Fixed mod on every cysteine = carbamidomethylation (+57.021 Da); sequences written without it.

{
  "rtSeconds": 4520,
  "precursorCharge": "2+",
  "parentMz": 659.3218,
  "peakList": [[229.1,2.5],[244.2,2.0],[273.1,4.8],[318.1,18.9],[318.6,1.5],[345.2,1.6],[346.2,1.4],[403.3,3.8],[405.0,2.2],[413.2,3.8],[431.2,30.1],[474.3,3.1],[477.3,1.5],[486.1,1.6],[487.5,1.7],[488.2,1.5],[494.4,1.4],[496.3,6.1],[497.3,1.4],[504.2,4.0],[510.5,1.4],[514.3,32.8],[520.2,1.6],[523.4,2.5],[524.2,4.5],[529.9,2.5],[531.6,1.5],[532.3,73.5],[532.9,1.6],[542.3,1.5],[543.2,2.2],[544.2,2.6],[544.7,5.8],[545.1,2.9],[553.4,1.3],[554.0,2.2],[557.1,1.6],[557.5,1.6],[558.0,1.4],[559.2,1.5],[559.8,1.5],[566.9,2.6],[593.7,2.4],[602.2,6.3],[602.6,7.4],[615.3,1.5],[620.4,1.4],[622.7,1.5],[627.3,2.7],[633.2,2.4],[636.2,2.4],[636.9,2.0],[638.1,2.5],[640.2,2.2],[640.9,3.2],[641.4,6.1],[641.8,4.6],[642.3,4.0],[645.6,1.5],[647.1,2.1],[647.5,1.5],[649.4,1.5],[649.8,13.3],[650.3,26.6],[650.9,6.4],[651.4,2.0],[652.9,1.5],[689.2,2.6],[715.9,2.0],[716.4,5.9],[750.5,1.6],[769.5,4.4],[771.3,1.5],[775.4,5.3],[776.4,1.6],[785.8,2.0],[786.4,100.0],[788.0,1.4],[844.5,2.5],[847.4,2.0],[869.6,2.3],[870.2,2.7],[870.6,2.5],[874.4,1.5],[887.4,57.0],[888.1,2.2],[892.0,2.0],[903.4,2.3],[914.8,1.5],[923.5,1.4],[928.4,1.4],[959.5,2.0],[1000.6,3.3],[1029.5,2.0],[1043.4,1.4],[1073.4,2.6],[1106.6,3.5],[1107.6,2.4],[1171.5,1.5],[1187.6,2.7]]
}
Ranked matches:
  SVMLTPSQNNNI, 99%
Molecular formula: C54H92N16O20S; Intensity explained: 64%; Bonds covered: 5 of 11; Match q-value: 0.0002; Protein's organism: Prymnesium parvum; Neutral mass: 1316.629 Da; Stretches of unproven order: S1-M3, P6-S7, N9-I12
Fragment assignments: 229.1 [y_2-NH3], 318.1 [b_3], 403.3 [a_4], 413.2 [b_4-H2O], 431.2 [b_4], 474.3 [y_4], 504.2 [a_5], 514.3 [b_5-H2O], 532.3 [b_5], 602.2 [y_5], 650.3 [precursor-H2O++], 716.4 [b_7], 786.4 [y_7], 844.5 [b_8], 887.4 [y_8], 1000.6 [y_9]

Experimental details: The biological source of the sample is Prymnesium parvum. The sample: strain: 12B1; material: lyophilized cell pellet; extract: tryptic peptides (urea/SDS lysate). enzyme=trypsin. Acquisition details: instrument Orbitrap Fusion, fragmentation CID. Fragment tolerance: 0.5 m/z.